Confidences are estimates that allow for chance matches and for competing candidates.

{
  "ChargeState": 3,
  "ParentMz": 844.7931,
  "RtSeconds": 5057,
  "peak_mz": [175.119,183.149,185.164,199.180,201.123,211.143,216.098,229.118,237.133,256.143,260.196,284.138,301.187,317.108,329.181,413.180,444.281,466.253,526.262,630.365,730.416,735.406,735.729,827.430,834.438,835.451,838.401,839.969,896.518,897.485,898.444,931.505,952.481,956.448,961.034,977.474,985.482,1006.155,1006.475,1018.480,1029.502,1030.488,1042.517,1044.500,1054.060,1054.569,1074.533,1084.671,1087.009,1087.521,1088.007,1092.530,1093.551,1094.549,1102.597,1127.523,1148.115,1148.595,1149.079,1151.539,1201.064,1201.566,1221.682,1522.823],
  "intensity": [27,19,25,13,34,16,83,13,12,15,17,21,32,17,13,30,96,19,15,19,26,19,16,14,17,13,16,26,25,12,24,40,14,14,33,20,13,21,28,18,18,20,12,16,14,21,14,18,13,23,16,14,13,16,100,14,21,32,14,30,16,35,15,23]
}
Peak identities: y1 +R at 175.119, y6 at 730.416, y13 at 1522.823, y15++ +GV at 839.969, y16++ +L at 896.518, y17++ +E at 961.034, y18++ +W at 1054.060, y19++ +P at 1102.597, b3 +SAG at 216.098, b4 +L at 329.181, b18++ at 952.481, a4 at 301.187, internal-PWE at 413.180, internal-LPWE at 526.262, y18++ 13C at 1054.569
Call: SAGLPWELGVAETHQILTLNNLR
Chance of being right: 0.90
Formula: C113H182N32O34 | Precursor error: +3.1 ppm | Intensity explained: 33% | Bond coverage: 10 of 22 | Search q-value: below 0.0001 | Measured neutral mass: 2531.357 Da | Stretches of unproven order: S1-G3, G9-V10, A11-L17, L19-L22

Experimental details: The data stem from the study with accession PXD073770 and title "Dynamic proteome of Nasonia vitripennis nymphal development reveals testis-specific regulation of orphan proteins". The sample was sourced from Nasonia vitripennis. Enzymatic digestion was performed using trypsin. Acquisition instrument: Q Exactive HF.